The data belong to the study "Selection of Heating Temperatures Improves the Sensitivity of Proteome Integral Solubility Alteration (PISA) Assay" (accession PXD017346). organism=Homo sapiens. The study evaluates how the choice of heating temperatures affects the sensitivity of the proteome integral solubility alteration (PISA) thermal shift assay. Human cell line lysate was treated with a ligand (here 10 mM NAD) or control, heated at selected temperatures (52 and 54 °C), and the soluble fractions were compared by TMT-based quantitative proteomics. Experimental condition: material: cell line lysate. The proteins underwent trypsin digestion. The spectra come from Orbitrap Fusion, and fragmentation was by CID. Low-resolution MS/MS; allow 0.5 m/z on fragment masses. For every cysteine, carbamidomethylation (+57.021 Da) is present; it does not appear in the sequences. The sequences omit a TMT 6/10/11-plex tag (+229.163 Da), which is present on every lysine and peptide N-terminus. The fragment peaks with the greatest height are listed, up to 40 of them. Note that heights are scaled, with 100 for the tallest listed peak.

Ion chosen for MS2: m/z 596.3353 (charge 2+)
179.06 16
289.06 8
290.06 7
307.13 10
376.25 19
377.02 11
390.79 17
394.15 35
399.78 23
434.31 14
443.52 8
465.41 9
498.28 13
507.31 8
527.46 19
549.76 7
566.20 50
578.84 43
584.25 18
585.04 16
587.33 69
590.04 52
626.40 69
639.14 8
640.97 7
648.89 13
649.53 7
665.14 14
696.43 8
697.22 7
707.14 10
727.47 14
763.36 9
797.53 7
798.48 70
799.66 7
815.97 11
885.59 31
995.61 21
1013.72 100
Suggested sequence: ALLVTASQC (almost certain, 99%)
Mods: only the fixed ones
Molecular formula: C48[13C]4H91N12[15N]O16S
Calculated mass: 1190.6532 Da
Bond coverage: 6 of 8
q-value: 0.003
Source protein: Adenylyl cyclase-associated protein 1 (CAP1, Q01518)
Organism: Homo sapiens
Measured neutral mass: 1190.656 Da
Cleavage: one end was not made by the enzyme
Stretches of unproven order: A1-L3
Annotated peaks:
y1 179.06
y2-18 289.06
y2 307.13
y3 394.15
b3 527.46
y5 566.20
p-18(2+) 587.33
b4 626.40
b5 727.47
b6 798.48
b6+i 799.66
b7 885.59
b8-18 995.61
b8 1013.72